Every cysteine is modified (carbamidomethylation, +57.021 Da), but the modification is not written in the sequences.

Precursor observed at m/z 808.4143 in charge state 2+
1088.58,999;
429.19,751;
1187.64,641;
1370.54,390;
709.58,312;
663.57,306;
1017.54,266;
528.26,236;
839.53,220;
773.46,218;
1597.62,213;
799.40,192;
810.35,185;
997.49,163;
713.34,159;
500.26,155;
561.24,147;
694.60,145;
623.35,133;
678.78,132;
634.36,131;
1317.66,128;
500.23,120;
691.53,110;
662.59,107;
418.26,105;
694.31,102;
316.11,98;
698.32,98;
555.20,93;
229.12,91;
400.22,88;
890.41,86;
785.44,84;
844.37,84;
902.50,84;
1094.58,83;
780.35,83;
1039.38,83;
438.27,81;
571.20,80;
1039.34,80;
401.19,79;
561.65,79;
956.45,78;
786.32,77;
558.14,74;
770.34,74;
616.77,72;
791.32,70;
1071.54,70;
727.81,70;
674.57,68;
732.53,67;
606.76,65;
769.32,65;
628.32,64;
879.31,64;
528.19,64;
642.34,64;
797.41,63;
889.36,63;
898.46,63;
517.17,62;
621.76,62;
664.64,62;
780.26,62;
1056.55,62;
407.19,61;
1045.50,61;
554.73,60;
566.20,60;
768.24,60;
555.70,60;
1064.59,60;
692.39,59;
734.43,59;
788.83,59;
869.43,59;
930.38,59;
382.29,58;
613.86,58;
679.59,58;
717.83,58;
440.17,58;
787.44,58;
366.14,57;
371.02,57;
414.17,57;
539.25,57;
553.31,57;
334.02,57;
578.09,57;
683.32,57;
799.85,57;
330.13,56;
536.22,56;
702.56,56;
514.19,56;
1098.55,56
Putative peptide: AEVEVADELLESLAK
Confidence: 98%
Also possible: n/a
Modifications: none; Theoretical neutral mass: 1614.8352 Da; Share of listed intensity explained: 33%; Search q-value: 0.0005; Protein match: Golgi to ER traffic protein 4 homolog (GET4, Q0P5I8); Taxon: Bos taurus
Fragment annotation: y4 at 418.26; y7 at 773.46; y8 at 902.50; y9 at 1017.54; y10 at 1088.58; y11 at 1187.64; b4 at 429.19; b5 at 528.26; b9 at 956.45; y9-H2O++ at 500.26; y10-NH3 at 1071.54; parent-H2O++ at 799.40; ADE internal at 316.11

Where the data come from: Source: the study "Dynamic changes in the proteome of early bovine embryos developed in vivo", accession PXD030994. Organism: Bos taurus. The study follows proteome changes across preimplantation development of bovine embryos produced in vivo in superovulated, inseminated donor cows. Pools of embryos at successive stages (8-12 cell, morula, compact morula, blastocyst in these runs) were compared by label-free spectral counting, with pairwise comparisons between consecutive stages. Sample conditions: strain: Holstein (donor dams); material: pooled embryos; setting: developed in vivo; time: blastocyst. Digestion enzyme: trypsin. Instrument of acquisition: timsTOF Pro.